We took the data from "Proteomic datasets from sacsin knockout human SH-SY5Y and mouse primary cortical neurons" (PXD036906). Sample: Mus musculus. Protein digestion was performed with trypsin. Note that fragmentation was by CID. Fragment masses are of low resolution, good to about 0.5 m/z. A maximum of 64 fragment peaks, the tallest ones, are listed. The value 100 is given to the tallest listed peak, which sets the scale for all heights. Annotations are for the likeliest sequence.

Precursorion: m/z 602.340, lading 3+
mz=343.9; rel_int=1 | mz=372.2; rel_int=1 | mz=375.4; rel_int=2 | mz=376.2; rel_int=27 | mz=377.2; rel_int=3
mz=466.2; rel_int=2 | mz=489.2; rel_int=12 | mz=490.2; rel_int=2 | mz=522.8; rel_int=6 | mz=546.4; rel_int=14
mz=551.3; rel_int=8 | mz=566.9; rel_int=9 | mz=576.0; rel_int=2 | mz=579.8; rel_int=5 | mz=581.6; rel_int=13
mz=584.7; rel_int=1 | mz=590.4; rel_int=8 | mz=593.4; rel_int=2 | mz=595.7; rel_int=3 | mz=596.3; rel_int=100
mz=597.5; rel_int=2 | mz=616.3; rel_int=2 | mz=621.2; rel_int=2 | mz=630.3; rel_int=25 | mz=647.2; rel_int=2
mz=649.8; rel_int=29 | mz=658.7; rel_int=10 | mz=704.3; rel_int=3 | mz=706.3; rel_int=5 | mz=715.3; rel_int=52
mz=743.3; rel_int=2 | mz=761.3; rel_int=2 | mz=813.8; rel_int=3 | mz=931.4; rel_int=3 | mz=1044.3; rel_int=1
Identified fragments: y1 at 376.2; y2 at 489.2; y3 at 546.4; y5 at 704.3; y6 at 761.3; b7 at 931.4; b8++ at 522.8; b9++ at 551.3; b10++ at 579.8; b12++ at 658.7; b13++ at 715.3; b12-H2O++ at 649.8; b13-H2O++ at 706.3; b11++ or y4-NH3 at 630.3; prec-H2O+++ at 596.3; y1 M+1 at 377.2; y2 M+1 at 490.2
Top candidate: [TMT6plex]-EGVSEAELGGTGLK[TMT6plex] [confident]
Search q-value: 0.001 | Source protein: Microtubule cross-linking factor 2 (Mtcl2, E1U8D0) | Protein's organism: Mus musculus | Measured neutral mass: 1803.998 Da | Order not fixed by the main ion series: E1-E7